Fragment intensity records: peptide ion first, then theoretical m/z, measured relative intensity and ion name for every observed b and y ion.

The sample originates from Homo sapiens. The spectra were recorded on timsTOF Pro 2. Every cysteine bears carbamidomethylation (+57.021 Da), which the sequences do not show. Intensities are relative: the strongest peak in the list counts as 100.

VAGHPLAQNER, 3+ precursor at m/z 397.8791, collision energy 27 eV
365.193 11 b4
414.222 28 y7 2+
418.204 25 y3
546.263 10 y4
617.300 50 y5
646.367 28 b7
730.384 34 y6
827.437 100 y7
964.496 12 y8
1021.517 12 y9

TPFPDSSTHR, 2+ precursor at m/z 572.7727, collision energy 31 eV
199.108 13 b2
312.178 9 y2
346.176 22 b3
413.226 11 y3
500.258 25 y4
558.256 5 b5
587.290 45 y5
645.288 2 b6
702.317 43 y6
799.369 100 y7
833.368 4 b8
946.438 15 y8
970.427 5 b9
1043.490 9 y9

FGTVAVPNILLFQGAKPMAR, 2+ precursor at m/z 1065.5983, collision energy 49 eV
405.213 38 b4
474.249 76 y4
476.250 61 b5
602.344 100 y5
673.381 12 y6
1118.614 25 y10
1231.698 56 y11
1555.878 44 y14

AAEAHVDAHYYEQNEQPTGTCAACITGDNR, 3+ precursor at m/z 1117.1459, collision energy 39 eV
562.258 83 y5
835.373 100 y7
906.410 62 y8
1386.075 29 y24 2+
1493.647 26 y14

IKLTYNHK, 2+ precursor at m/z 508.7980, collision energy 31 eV
284.172 100 y2
355.270 36 b3
398.215 34 y3
561.278 76 y4
662.326 34 y5
775.410 79 y6
870.483 39 b7
903.505 16 y7